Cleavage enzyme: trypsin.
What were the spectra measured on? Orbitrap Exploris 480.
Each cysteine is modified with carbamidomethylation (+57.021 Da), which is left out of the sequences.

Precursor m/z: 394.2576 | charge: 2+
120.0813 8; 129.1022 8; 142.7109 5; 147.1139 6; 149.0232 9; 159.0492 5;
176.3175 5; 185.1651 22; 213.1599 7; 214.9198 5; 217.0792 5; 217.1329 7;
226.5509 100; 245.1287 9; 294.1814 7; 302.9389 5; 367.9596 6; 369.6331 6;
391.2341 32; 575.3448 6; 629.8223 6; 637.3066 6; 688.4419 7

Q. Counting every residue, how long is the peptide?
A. It contains 7 residues.

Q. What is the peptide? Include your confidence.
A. VLALPFK (confidence 99%)

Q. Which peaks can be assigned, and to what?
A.
m/z 120.0813: Imm-F
m/z 129.1022: y1-H2O+
m/z 147.1139: y1+
m/z 185.1651: a2+
m/z 213.1599: b2+
m/z 294.1814: y2+
m/z 391.2341: y3+
m/z 688.4419: y6+

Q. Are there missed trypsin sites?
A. It has none.

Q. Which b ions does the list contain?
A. b2.

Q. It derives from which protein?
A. AICARFT/IMPCHase bienzyme (DAEQUDRAFT_744588, A0A165RIX0, Daedalea quercina), residues 481 to 487; number of other genes with the same peptide: 1.